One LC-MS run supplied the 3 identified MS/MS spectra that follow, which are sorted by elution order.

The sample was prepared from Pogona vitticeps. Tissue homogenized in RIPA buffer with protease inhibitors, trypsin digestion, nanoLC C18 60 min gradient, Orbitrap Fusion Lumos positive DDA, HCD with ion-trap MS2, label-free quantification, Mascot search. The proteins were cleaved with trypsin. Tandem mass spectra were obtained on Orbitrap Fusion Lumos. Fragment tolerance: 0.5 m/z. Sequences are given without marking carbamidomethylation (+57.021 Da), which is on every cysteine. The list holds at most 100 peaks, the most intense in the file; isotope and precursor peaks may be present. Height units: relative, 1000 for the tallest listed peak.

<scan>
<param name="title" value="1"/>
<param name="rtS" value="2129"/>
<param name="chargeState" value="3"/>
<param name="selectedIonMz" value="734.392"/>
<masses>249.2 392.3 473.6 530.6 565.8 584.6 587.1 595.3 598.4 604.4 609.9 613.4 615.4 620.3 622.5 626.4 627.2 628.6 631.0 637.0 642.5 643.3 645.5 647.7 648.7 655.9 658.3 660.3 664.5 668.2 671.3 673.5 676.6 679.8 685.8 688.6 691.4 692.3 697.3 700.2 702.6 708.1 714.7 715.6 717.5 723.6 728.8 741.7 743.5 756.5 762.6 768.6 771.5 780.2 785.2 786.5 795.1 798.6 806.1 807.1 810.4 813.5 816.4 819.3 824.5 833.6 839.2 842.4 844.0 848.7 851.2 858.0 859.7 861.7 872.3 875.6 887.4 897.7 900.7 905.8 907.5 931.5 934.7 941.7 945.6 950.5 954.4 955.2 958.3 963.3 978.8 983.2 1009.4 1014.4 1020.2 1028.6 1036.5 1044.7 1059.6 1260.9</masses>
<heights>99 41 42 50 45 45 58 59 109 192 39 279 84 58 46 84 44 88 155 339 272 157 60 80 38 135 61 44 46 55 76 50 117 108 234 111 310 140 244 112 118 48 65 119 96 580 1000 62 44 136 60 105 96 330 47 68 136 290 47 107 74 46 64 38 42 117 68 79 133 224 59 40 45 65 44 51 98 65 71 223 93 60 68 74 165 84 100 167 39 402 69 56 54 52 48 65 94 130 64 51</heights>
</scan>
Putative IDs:
#1 LYDNHLGKSNNFGKPRNVK (prob. 99%)
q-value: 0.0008
Taxon: Pogona vitticeps
Fragment matches: 613.4 = y5, 741.7 = y6, 798.6 = y7, 945.6 = y8, 1059.6 = y9, 631.0 = y11 2+, 723.6 = y13 2+, 780.2 = y14 2+, 848.7 = y15 2+, 905.8 = y16 2+, 604.4 = y16 3+, 963.3 = y17 2+, 642.5 = y17 3+, 1044.7 = y18 2+, 392.3 = b3, 756.5 = b6, 813.5 = b7, 1028.6 = b9, 702.6 = b12 2+, 795.1 = b14 2+, 626.4 = b5-NH3, 249.2 = a2, 685.8 = b18 3+ or y12-H2O 2+

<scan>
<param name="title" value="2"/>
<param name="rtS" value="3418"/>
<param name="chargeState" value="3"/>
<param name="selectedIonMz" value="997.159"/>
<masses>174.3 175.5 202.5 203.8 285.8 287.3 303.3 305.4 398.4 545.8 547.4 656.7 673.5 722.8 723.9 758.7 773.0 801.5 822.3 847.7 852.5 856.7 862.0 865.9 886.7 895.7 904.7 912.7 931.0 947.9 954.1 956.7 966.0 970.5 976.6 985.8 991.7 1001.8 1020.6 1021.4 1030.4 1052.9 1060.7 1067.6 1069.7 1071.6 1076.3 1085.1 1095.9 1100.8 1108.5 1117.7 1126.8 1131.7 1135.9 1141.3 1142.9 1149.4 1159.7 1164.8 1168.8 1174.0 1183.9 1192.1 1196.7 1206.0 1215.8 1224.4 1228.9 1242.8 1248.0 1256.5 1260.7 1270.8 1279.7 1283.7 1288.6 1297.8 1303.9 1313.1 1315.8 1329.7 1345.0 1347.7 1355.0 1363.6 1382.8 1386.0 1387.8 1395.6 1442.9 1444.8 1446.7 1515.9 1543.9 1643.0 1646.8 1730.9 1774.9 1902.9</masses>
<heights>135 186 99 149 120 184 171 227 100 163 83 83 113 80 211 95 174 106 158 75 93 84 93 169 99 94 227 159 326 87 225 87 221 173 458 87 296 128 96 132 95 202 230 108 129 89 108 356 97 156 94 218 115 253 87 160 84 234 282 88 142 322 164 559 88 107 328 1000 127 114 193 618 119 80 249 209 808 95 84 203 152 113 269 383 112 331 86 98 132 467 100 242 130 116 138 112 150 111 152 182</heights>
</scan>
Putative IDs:
#1 TVTIKTIETRDGEVVSEAMQQQHEM(+15.99)L (prob. 98%)
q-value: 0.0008
Taxon: Pogona vitticeps
Fragment matches: 673.5 = y5, 801.5 = y6, 1060.7 = y8, 1131.7 = y9, 1260.7 = y10, 1347.7 = y11, 1446.7 = y12, 1052.9 = y18 2+, 1174.0 = y20 2+, 1224.4 = y21 2+, 1288.6 = y22 2+, 1345.0 = y23 2+, 1395.6 = y24 2+, 886.7 = b8, 1315.8 = b12, 722.8 = b13 2+, 1543.9 = b14, 1643.0 = b15, 822.3 = b15 2+, 865.9 = b16 2+, 966.0 = b18 2+, 1329.7 = y11-H2O, 1126.8 = b10-NH3, 1297.8 = b12-H2O, 856.7 = b16-H2O 2+, 956.7 = b18-H2O 2+, 1444.8 = b13 or y25 2+

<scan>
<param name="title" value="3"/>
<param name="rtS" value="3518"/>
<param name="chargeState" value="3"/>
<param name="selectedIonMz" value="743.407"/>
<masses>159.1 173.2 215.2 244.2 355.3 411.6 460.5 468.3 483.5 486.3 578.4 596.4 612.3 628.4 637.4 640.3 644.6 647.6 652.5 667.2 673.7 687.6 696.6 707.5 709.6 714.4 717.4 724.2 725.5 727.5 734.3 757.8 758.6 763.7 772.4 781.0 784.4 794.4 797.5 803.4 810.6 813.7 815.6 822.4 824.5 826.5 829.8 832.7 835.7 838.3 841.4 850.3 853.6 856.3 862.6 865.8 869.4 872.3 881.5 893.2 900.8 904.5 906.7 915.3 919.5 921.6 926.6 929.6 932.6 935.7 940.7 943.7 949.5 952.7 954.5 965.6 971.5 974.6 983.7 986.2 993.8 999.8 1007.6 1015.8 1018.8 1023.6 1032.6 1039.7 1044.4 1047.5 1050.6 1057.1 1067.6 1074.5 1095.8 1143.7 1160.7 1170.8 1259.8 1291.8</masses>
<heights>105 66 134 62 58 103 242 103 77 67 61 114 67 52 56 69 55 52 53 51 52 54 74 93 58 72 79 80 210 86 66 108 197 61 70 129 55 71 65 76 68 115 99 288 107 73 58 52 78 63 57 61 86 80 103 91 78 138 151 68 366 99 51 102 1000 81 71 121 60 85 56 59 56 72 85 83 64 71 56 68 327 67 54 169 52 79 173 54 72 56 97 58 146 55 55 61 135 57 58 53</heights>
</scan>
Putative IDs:
#1 EIWGVEPSAVKIPPPNIPRE (prob. 99%)
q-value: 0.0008
Taxon: Pogona vitticeps
Fragment matches: 628.4 = y5, 725.5 = y6, 822.4 = y7, 919.5 = y8, 460.5 = y8 2+, 1032.6 = y9, 1160.7 = y10, 1259.8 = y11, 709.6 = y13 2+, 757.8 = y14 2+, 872.3 = y16 2+, 900.8 = y17 2+, 993.8 = y18 2+, 486.3 = b4, 714.4 = b6, 707.5 = y6-H2O, 813.7 = y15-H2O 2+, 468.3 = b4-H2O, 1291.8 = b12-H2O, 215.2 = a2, 954.5 = b18-NH3 2+ or b18-H2O 2+, 159.1 = Imm-W